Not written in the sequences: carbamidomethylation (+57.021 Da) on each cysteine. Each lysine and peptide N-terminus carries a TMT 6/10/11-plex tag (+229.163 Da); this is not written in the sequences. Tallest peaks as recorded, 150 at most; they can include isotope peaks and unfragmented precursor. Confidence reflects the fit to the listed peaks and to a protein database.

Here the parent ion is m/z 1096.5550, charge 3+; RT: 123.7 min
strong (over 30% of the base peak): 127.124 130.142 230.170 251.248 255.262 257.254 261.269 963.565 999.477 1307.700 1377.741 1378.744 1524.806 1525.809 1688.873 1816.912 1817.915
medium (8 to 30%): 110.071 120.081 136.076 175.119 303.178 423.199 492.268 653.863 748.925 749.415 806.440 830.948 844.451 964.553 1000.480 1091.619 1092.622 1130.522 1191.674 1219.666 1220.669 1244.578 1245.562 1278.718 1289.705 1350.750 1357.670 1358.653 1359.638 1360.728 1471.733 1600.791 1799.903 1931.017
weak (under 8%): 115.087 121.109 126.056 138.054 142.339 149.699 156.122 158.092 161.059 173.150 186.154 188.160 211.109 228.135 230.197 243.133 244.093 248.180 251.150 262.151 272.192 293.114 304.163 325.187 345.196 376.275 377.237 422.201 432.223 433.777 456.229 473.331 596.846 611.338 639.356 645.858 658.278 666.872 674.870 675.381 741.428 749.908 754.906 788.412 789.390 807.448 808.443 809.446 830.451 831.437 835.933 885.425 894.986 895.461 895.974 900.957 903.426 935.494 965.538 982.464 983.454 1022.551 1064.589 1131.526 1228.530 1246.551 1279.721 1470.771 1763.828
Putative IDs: {"FNKDQQSAFYEILN[+0.9840]MPNLNEEQR": "98%"}
Modifications: deamidation on N14
Elemental formula: C139[13C]8H225N35[15N]2O46S
Monoisotopic mass: 3286.6334 Da
Precursor error: +3.0 ppm
Backbone bonds with an ion: 16 of 22
Protein: Immunoglobulin G-binding protein A (spa, P38507)
Residues: 100-122
Peaks accounted for: 120.081 (F immonium) | 127.124 (reporter ion) | 130.142 (reporter ion) | 136.076 (Y immonium) | 158.092 (y1-NH3) | 175.119 (y1) | 230.170 (intact tag) | 303.178 (y2) | 325.187 (internal PNL) | 377.237 (b1) | 432.223 (y3) | 456.229 (internal MPNL) | 653.863 (b7²⁺) | 658.278 (y5-NH3) | 835.933 (b10-NH3²⁺) | 844.451 (b10²⁺) | 963.565 (b4) | 982.464 (y8-NH3) | 999.477 (y8) | 1000.480 (y8 isotope) | 1091.619 (b5) | 1092.622 (b5 isotope) | 1130.522 (y9) | 1131.526 (y9 isotope) | 1219.666 (b6) | 1220.669 (b6 isotope) | 1228.530 (y10-NH3) | 1245.562 (y10) | 1289.705 (b7-NH3) | 1358.653 (y11) | 1360.728 (b8-NH3) | 1377.741 (b8) | 1378.744 (b8 isotope) | 1471.733 (y12) | 1524.806 (b9) | 1525.809 (b9 isotope) | 1600.791 (y13) | 1763.828 (y14) | 1799.903 (b11-NH3) | 1816.912 (b11) | 1817.915 (b11 isotope)

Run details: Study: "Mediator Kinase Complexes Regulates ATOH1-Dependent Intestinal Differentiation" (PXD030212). Species sampled: Mus musculus. The study asks how the Mediator kinases CDK8 and CDK19 control intestinal secretory cell differentiation. Mouse small intestinal organoids lacking both kinases were compared with wild-type organoids by phospho-proteomics, and Mediator and SWI/SNF interactors were identified by immunoprecipitation (MED1, MED12, ARID1A, IgG controls). The one deposited run is a TMT-multiplexed mix of conditions. Sample details: material: small intestinal organoids. Digested with trypsin. Instrument of acquisition: Orbitrap Exploris 480.